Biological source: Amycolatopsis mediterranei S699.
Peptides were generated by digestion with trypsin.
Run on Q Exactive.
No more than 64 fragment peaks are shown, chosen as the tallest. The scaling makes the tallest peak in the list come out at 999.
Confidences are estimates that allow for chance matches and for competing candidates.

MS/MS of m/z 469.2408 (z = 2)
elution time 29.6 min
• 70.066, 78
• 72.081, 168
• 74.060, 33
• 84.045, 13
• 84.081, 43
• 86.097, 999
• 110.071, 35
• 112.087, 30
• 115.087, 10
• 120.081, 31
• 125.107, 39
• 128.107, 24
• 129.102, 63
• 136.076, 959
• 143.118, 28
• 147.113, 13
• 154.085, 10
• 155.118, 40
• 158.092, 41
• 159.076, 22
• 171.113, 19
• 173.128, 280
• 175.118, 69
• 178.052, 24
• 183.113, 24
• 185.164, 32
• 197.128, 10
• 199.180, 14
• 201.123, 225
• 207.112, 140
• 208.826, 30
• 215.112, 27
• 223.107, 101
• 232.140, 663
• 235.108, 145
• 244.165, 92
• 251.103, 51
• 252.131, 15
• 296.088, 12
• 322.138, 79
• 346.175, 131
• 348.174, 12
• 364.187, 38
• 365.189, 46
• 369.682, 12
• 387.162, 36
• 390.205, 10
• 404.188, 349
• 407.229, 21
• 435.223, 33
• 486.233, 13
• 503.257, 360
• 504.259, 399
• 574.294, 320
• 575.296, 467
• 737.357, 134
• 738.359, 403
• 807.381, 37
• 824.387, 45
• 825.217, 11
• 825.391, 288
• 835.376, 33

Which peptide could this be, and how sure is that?
LSYAVGDGR - high

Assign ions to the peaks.
86.097,imm. L/I
136.076,imm. Y
232.140,y2
503.257,y5
404.188,y4
574.294,y6
173.128,a2
201.123,b2
72.081,imm. V
235.108,internal YA
207.112,internal YA-CO
737.357,y7
346.175,b3-H2O
223.107,internal SY-CO
322.138,internal SYA
175.118,y1
251.103,internal SY
824.387,y8
158.092,y1-NH3
364.187,b3
387.162,y4-NH3
435.223,b4
112.087,imm. R-NH3
143.118,internal AV-CO
215.112,y2-NH3
183.113,b2-H2O
407.229,a4
171.113,internal AV
252.131,y5^2
486.233,y5-NH3

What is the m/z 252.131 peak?
m/z 252.131 corresponds to y5^2, i.e. the last 5 residues (VGDGR), charge 2+.

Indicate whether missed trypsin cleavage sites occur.
None.

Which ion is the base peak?
The ion imm. L/I accounts for m/z 86.097: the immonium ion of leucine or isoleucine.